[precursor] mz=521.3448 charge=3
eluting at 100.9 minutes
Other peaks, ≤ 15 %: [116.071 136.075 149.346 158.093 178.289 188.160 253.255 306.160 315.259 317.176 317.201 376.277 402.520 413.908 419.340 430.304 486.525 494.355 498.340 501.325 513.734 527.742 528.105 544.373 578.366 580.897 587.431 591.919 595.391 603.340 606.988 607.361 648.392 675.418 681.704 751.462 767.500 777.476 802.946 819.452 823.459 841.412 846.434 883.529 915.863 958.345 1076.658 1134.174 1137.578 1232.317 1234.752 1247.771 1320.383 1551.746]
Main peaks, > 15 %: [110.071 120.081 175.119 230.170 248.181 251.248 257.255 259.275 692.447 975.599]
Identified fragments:
175.119 → y1
498.340 → y4
595.391 → y5
692.447 → y6
975.599 → y9
587.431 → b1
158.093 → y1-NH3
578.366 → y5-NH3
675.418 → y6-NH3
230.170 → whole tag
Assignment: [TMT6plex]-K[TMT6plex]PSVPPPLLR
Match confidence: very strong
Mods: a TMT 6/10/11-plex tag on the N-terminus and a TMT 6/10/11-plex tag on K1 | Theoretical neutral mass: 1561.0121 Da | Precursor error: +0.3 ppm | Intensity explained: 24% | Backbone bonds with an ion: 5 of 9 | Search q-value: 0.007 | From protein: CD2-associated protein (MGAL_10B038429, A0A8B6DVJ3) | Protein positions: 1282-1291 | Measured neutral mass: 1561.013 Da | Stretches of unproven order: P2-V4, P7-L9

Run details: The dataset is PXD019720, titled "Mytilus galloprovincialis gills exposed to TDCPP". Organism of origin: Mytilus galloprovincialis. The sample: run type: fraction series; material: gills; mixed conditions: control, solvent control (acetone) and TDCPP 10 µg/L at 7 and 28 days; extract: high pH reversed-phase peptide fraction; fraction: fraction 8. The enzyme used for digestion was trypsin. What were the spectra measured on? LTQ Orbitrap Elite.